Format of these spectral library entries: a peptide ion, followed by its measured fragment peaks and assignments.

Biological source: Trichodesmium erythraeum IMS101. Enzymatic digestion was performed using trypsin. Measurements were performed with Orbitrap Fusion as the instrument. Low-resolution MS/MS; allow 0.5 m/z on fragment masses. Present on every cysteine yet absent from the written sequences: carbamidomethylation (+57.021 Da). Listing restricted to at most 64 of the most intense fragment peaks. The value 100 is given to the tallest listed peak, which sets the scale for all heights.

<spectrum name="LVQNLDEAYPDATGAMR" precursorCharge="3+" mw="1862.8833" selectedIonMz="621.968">
<moz>136.1 173.2 175.1 185.2 201.1 213.1 228.2 245.1 284.1 316.1 341.2 409.7 410.1 434.2 435.3 451.2 452.3 454.2 455.1 471.2 472.2 502.7 535.3 536.2 540.3 542.3 543.2 568.3 583.3 588.3 595.2 600.3 606.3 607.3 633.3 642.3 654.3 671.3 672.3 683.3 684.3 703.3 721.3 722.3 723.3 728.4 753.4 754.4 767.3 784.4 785.4 792.4 800.4 801.3 812.4 818.4 819.4 820.4 853.4 866.4 883.5 899.4 966.4 981.4</moz>
<h>52.9 4.0 6.0 9.3 6.2 12.3 5.1 5.7 6.6 6.6 4.1 17.6 12.2 18.8 4.4 4.0 5.2 5.4 7.3 4.4 4.1 4.4 17.7 5.2 4.5 4.1 7.5 8.7 6.8 6.9 4.8 6.4 57.4 15.2 4.7 4.1 6.1 7.7 4.6 9.5 6.6 4.0 41.8 16.7 5.0 4.4 6.3 4.4 6.8 10.9 4.3 4.0 7.9 5.6 4.7 100.0 32.5 6.7 4.1 4.1 6.7 8.2 6.2 4.7</h>
<ann>"Y immonium" "" "y1+" "a2+" "" "b2+" "" "" "" "" "b3+" "y8++" "" "y4+" "y4+ isotope" "" "" "" "b4+" "" "" "" "y5+" "y5+ isotope" "" "" "" "b5+" "" "y6-H2O+" "" "" "y6+" "y6+ isotope" "" "" "" "" "" "b6+" "" "y7-H2O+" "y7+" "y7+ isotope" "" "" "" "" "" "a7+" "" "" "" "" "b7+" "y8+" "y8+ isotope" "" "" "" "b8+" "" "" "y9+"</ann>
</spectrum>
Posterior probability: 0.99

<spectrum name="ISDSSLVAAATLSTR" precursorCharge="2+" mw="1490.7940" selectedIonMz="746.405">
<moz>175.1 185.1 203.1 254.1 270.1 272.1 285.2 286.1 324.2 359.1 381.2 443.7 444.2 472.2 495.3 517.2 519.2 577.3 586.2 589.4 608.3 630.2 637.7 642.3 648.3 649.4 650.3 651.3 687.2 690.8 691.3 693.9 701.7 703.3 719.4 720.5 721.4 749.4 750.3 753.3 753.8 774.0 790.4 791.4 791.9 792.4 801.3 844.4 868.4 873.4 873.9 886.4 887.4 889.6 890.5 930.9 999.4 1002.6 1003.6 1010.4 1045.5 1089.7 1177.7 1291.6</moz>
<h>16.8 15.9 9.6 9.0 12.2 10.2 20.0 11.9 12.0 11.0 10.1 11.6 17.1 15.9 13.7 9.3 12.2 18.3 9.2 12.6 11.1 12.6 12.1 13.0 16.0 15.4 33.8 9.3 8.9 9.3 12.5 10.3 14.3 14.0 35.1 23.5 11.6 35.4 9.7 9.1 9.6 10.3 100.0 62.0 23.5 28.0 8.8 11.0 14.0 17.4 17.4 65.7 21.1 59.6 51.6 13.7 13.5 21.9 18.8 11.0 11.9 9.0 9.8 9.3</h>
<ann>"y1+" "" "" "" "" "" "" "" "" "" "" "" "" "b5-H2O+" "" "" "" "y5+" "" "" "" "" "" "" "y6+" "" "" "" "" "" "" "" "" "" "y7+" "" "" "" "" "" "" "" "y8+" "y8+ isotope" "" "" "" "b9+" "" "" "" "" "" "y9+" "" "" "" "y10+" "" "" "" "y11+" "" "y13+"</ann>
</spectrum>
Posterior probability: 0.99

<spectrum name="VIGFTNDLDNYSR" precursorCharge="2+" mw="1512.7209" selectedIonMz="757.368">
<moz>136.1 157.1 175.1 177.1 185.2 186.2 199.1 205.1 213.1 221.1 244.1 246.1 249.1 261.1 270.2 274.1 287.2 315.2 359.1 387.2 407.2 425.2 539.3 540.3 543.2 654.3 690.9 691.4 691.8 714.0 748.3 748.9 749.4 767.4 768.4 791.9 792.4 792.9 817.4 873.4 873.9 874.4 882.4 883.3 892.4 917.4 918.4 929.9 930.4 930.9 964.5 996.4 997.4 1010.4 1022.1 1030.5 1097.4 1098.5 1099.4 1203.6 1245.5 1301.5 1302.6 1303.5</moz>
<h>35.4 22.2 22.2 15.1 100.0 15.1 18.2 13.9 36.5 27.9 14.4 38.9 23.2 17.2 32.3 35.1 15.1 15.5 19.6 54.4 19.2 18.5 55.9 29.4 14.9 27.7 41.0 45.2 21.0 19.8 17.0 15.2 14.3 68.8 39.6 53.5 49.5 16.7 16.5 73.1 72.9 14.4 42.9 19.2 13.9 64.6 19.3 31.0 27.5 16.0 16.8 34.2 23.4 31.4 25.8 20.3 65.0 42.0 22.3 22.3 16.0 80.9 78.2 38.1</h>
<ann>"Y immonium" "y1-H2O+" "y1+" "" "a2+" "" "" "" "b2+" "" "y2-H2O+" "" "" "" "b3+" "" "" "" "" "" "y3-H2O+" "y3+" "y4+" "" "" "y5+" "" "" "" "" "p-H2O++" "" "" "y6+" "y6+ isotope" "" "" "" "" "" "" "" "y7+" "y7+ isotope" "" "" "" "" "" "" "" "y8+" "y8+ isotope" "" "" "" "y9+" "y9+ isotope" "" "" "" "y11+" "y11+ isotope" ""</ann>
</spectrum>
Posterior probability: 0.99

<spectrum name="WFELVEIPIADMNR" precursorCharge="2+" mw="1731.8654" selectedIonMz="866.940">
<moz>130.2 159.1 170.1 175.2 215.2 229.2 234.1 243.2 261.2 272.1 277.2 286.1 289.1 306.2 307.2 317.2 334.2 335.2 342.2 390.2 397.2 403.1 418.1 420.2 421.3 424.2 429.2 445.2 446.1 447.2 463.2 464.2 471.2 517.3 518.2 528.3 531.2 535.2 548.3 559.2 576.3 606.2 630.3 719.4 756.4 799.3 800.4 804.4 816.4 817.4 818.4 929.5 930.5 1040.5 1041.5 1058.5 1059.5 1060.5 1157.6 1158.5 1270.6 1271.6 1399.7 1400.7</moz>
<h>3.0 10.5 2.8 5.6 3.2 2.7 8.3 4.1 4.7 5.9 8.8 2.8 19.8 24.1 4.8 6.8 17.0 3.0 7.1 10.6 7.8 3.8 3.3 27.0 6.1 3.0 2.9 2.9 8.7 3.9 24.6 4.5 3.0 3.4 2.9 3.0 4.4 5.5 4.2 4.9 9.3 3.2 3.5 2.9 3.1 10.8 2.7 3.6 100.0 36.6 5.4 28.6 11.3 8.4 4.6 49.8 23.6 4.7 29.9 15.8 14.1 7.4 13.1 8.1</h>
<ann>"" "" "" "y1+" "" "" "" "" "" "y2-NH3+" "" "" "y2+" "a2+" "" "b2-NH3+" "b2+" "" "" "" "" "y3-NH3+" "" "y3+" "y3+ isotope" "" "" "b3-H2O+" "b3-NH3+" "" "b3+" "b3+ isotope" "" "" "" "" "" "y4+" "a4+" "b4-NH3+" "b4+" "y5+" "" "y6+" "" "y7-NH3+" "y7-NH3+ isotope" "b6+" "y7+" "y7+ isotope" "" "y8+" "y8+ isotope" "y9-H2O+" "" "y9+" "y9+ isotope" "" "y10+" "y10+ isotope" "y11+" "y11+ isotope" "y12+" "y12+ isotope"</ann>
</spectrum>
Posterior probability: 0.99

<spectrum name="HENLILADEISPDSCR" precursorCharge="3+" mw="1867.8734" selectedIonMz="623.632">
<moz>129.2 130.1 136.1 147.2 157.1 175.1 185.2 186.2 187.0 200.1 213.1 226.1 244.2 245.1 271.1 272.1 300.1 312.2 317.7 318.2 357.1 361.2 381.2 422.1 423.2 466.2 494.2 495.2 527.2 537.1 546.3 552.1 559.3 565.3 603.3 604.2 605.2 606.3 607.3 608.3 615.3 617.3 618.3 634.3 635.3 688.3 716.3 717.3 720.4 721.3 722.3 723.3 762.4 772.3 791.4 816.4 830.4 834.4 835.4 862.4 906.4 907.4 1035.4 1036.4</moz>
<h>19.6 12.1 18.7 22.9 12.1 21.7 17.5 11.6 14.7 17.0 13.7 12.1 15.7 12.5 15.5 11.4 12.3 12.5 23.7 12.6 11.7 17.3 13.6 51.8 14.7 13.4 21.9 12.9 14.4 21.1 12.1 13.3 11.8 14.8 15.1 19.8 11.9 19.2 63.7 35.9 16.0 20.9 12.5 65.0 28.5 16.0 21.9 15.0 28.4 100.0 56.2 13.3 16.8 13.5 11.8 17.1 12.6 23.9 25.9 13.9 24.0 20.8 29.1 18.3</h>
<ann>"" "" "" "" "y1-H2O+" "y1+" "" "" "" "" "" "" "" "" "" "" "" "" "y5++" "" "" "y6++ or b6++" "b3+" "y3+" "y3+ isotope" "a4+" "b4+" "" "" "y4+" "" "" "" "" "" "" "" "" "b5+" "" "" "y5-NH3+" "" "y5+" "y5+ isotope" "y12++" "" "" "b6+" "y6+" "y6+ isotope" "" "" "" "b7+" "" "" "y7+" "" "" "b8+" "" "b9+" "b9+ isotope"</ann>
</spectrum>
Posterior probability: 0.99

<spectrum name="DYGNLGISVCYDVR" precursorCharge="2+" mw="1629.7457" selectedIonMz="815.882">
<moz>136.1 173.1 175.2 201.2 251.1 274.2 275.2 276.1 279.1 285.1 311.2 319.1 325.2 330.0 336.1 345.1 353.2 357.1 405.1 440.1 450.2 468.2 512.3 518.2 535.2 546.3 563.3 576.0 601.4 603.3 626.1 650.3 652.2 689.2 701.3 705.7 712.3 712.8 713.7 714.7 715.9 716.5 743.6 744.2 749.4 777.4 799.2 811.4 823.9 872.8 898.3 898.8 899.4 900.4 906.0 919.3 973.3 993.3 1011.5 1012.6 1068.4 1069.4 1181.6 1353.5</moz>
<h>13.9 11.0 16.5 11.5 39.8 71.7 9.9 21.4 18.4 11.1 9.8 13.4 14.0 10.1 13.4 13.7 11.5 14.9 10.8 12.8 25.1 10.0 10.5 14.8 13.0 16.9 17.2 11.9 14.4 19.7 11.8 12.8 10.7 10.6 10.6 38.0 41.8 20.3 13.5 33.9 13.4 45.3 25.5 13.3 31.2 10.0 11.8 17.1 12.1 15.3 100.0 24.4 36.8 11.7 12.5 11.6 10.0 9.7 18.6 12.8 93.8 51.7 22.0 11.8</h>
<ann>"Y immonium" "" "y1+" "" "a2+" "y2+" "" "" "b2+" "" "" "" "" "" "b3+" "" "" "" "" "" "b4+" "" "" "" "a5+ or y4-NH3+" "b5-NH3+" "b5+" "" "" "b6-NH3+" "" "" "" "" "" "" "y5+" "" "" "" "" "" "" "" "y13-H2O++" "" "" "y6+" "" "" "y7+" "" "" "" "" "" "" "" "y8+" "y8+ isotope" "y9+" "y9+ isotope" "y10+" ""</ann>
</spectrum>
Posterior probability: 0.99